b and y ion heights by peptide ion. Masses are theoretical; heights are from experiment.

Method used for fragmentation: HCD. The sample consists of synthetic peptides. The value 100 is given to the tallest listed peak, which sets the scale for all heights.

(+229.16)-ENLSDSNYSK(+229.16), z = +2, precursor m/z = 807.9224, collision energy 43
- 359.213 (87) "b1",
- 376.276 (52) "y1",
- 463.308 (52) "y2",
- 473.256 (100) "b2",
- 586.340 (33) "b3",
- 626.371 (32) "y3",
- 673.372 (18) "b4",
- 740.414 (10) "y4",
- 788.399 (74) "b5",
- 827.446 (36) "y5",
- 875.431 (18) "b6",
- 942.473 (9) "y6",
- 989.474 (18) "b7",
- 1029.505 (14) "y7",
- 1142.589 (5) "y8",
- 1152.537 (6) "b8",
- 1239.569 (4) "b9",
- 1256.632 (5) "y9"

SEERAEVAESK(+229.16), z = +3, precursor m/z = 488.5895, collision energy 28
- 217.082 (7) "b2",
- 232.158 (13) "y2²⁺",
- 296.679 (4) "y3²⁺",
- 332.197 (4) "y4²⁺",
- 351.656 (11) "b6²⁺",
- 376.276 (43) "y1",
- 401.190 (12) "b7²⁺",
- 436.709 (10) "b8²⁺",
- 463.308 (100) "y2",
- 501.230 (4) "b9²⁺",
- 592.350 (56) "y3",
- 624.343 (15) "y9²⁺",
- 663.387 (21) "y4",
- 702.305 (47) "b6",
- 801.374 (53) "b7",
- 872.411 (39) "b8",
- 1001.453 (6) "b9"

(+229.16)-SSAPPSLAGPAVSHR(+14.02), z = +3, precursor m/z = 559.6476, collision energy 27
- 189.135 (7) "y1",
- 317.202 (1) "b1",
- 326.194 (3) "y2",
- 340.696 (83) "y6²⁺",
- 369.206 (70) "y7²⁺",
- 404.725 (37) "y8²⁺",
- 413.226 (20) "y3",
- 461.267 (12) "y9²⁺",
- 475.271 (54) "b3",
- 512.294 (17) "y4",
- 553.309 (8) "y11²⁺",
- 572.324 (5) "b4",
- 583.331 (11) "y5",
- 601.836 (10) "y12²⁺",
- 680.384 (83) "y6",
- 737.405 (100) "y7",
- 756.409 (51) "b6",
- 808.442 (50) "y8",
- 869.493 (20) "b7",
- 921.526 (5) "y9",
- 940.530 (25) "b8",
- 997.552 (31) "b9",
- 1008.559 (6) "y10",
- 1105.611 (4) "y11"

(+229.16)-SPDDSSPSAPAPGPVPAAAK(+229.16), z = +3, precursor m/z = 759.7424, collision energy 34
- 317.202 (5) "b1",
- 343.724 (26) "y5²⁺",
- 376.276 (13) "y1",
- 441.784 (2) "y7²⁺",
- 447.313 (11) "y2",
- 518.350 (16) "y3",
- 518.821 (43) "y9²⁺",
- 529.282 (11) "b3",
- 554.340 (2) "y10²⁺",
- 589.387 (7) "y4",
- 602.866 (3) "y11²⁺",
- 644.309 (13) "b4",
- 686.440 (100) "y5",
- 730.427 (2) "y14²⁺",
- 731.341 (8) "b5",
- 785.508 (3) "y6",
- 818.373 (23) "b6",
- 882.561 (9) "y7",
- 939.582 (4) "y8",
- 1002.458 (9) "b8",
- 1036.635 (23) "y9",
- 1073.495 (26) "b9",
- 1170.548 (3) "b10",
- 1204.725 (3) "y11",
- 1241.585 (22) "b11"

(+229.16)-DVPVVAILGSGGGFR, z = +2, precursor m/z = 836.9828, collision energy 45
- 175.119 (14) "y1",
- 322.187 (1) "y2",
- 345.197 (100) "b1",
- 379.209 (1) "y3",
- 436.230 (1) "y4",
- 444.266 (20) "b2",
- 493.252 (3) "y5",
- 541.318 (9) "b3",
- 580.284 (2) "y6",
- 637.305 (5) "y7",
- 640.387 (15) "b4",
- 739.455 (9) "b5",
- 750.389 (4) "y8",
- 810.492 (8) "b6",
- 863.473 (3) "y9",
- 934.510 (5) "y10",
- 1033.579 (3) "y11",
- 1132.647 (1) "y12",
- 1229.700 (8) "y13",
- 1328.769 (5) "y14"